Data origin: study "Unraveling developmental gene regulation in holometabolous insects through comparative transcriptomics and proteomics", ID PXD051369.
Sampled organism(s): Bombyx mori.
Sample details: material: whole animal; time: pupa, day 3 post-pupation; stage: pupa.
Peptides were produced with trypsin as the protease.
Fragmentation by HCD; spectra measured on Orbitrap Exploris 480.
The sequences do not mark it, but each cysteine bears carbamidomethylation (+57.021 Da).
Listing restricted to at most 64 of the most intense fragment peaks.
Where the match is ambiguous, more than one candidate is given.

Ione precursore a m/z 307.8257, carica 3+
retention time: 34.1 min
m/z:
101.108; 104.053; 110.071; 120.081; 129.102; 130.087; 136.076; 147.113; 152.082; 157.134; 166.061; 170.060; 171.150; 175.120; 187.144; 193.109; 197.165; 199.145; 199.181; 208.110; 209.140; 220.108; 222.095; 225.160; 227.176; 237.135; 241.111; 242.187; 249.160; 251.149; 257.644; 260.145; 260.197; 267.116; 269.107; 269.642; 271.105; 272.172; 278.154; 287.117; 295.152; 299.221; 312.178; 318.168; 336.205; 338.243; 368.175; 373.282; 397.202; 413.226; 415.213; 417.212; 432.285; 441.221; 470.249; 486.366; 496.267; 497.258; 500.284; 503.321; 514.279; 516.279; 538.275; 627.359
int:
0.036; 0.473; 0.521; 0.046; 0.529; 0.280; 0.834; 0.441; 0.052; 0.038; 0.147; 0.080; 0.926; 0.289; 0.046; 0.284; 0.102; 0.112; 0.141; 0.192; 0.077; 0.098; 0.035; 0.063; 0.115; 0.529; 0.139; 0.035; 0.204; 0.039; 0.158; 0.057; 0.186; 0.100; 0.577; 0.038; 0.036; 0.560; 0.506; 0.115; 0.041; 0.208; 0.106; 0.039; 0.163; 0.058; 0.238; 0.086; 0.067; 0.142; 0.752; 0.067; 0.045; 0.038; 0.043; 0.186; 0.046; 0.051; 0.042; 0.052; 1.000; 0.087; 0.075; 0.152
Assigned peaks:
104.053,immonium M
110.071,immonium H
136.076,immonium Y
175.120,y1
257.644,y4++
267.116,a2
295.152,y2-NH3
312.178,y2
413.226,y3
496.267,y4-H2O
514.279,y4
627.359,y5
First choice: MYLTTHR
Probability: 0.99
Close rivals: none found
Chemical formula: C40H64N12O11S | Calculated monoisotopic mass: 920.4538 Da | Explained intensity: 30% | Cleavages seen: 5 of 6 | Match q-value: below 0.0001 | Observed mass: 920.455 Da